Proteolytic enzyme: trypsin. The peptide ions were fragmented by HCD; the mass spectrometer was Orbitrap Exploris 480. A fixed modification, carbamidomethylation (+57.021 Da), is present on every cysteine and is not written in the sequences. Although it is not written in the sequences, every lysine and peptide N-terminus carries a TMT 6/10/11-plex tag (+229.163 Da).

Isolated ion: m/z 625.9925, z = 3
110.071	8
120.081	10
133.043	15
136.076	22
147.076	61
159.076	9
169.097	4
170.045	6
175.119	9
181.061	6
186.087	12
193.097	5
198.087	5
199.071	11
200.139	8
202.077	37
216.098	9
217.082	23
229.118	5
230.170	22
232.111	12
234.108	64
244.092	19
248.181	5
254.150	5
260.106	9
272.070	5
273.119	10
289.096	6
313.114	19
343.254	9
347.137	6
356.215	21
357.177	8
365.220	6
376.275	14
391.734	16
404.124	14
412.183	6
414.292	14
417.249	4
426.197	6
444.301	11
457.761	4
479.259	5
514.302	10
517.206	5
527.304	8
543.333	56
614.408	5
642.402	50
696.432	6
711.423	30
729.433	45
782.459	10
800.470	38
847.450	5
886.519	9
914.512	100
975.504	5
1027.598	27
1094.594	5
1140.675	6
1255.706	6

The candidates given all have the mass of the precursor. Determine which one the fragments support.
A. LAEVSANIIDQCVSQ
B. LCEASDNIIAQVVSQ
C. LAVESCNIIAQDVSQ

A, LAEVSANIIDQCVSQ. The counts of b and y ions that match are 12 for A, 3 for B and 6 for C.

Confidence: 99%
Peaks accounted for: immonium C(cam) 133.043, y1 147.076, int SA 159.076, int AN 186.087, y2-H2O 216.098, y2-NH3 217.082, int EV 229.118, intact tag 230.170, int CV-CO 232.111, y2 234.108, int DQ 244.092, int CV 260.106, int SAN 273.119, int QC 289.096, b1 343.254, int CVS 347.137, int IDQ 357.177, int DQC 404.124, b2 414.292, int IDQC 517.206, b3 543.333, a4 614.408, b4 642.402, b5-H2O 711.423, b5 729.433, b6-H2O 782.459, b6 800.470, a7 886.519, b7 914.512, b8 1027.598, b9 1140.675, b10 1255.706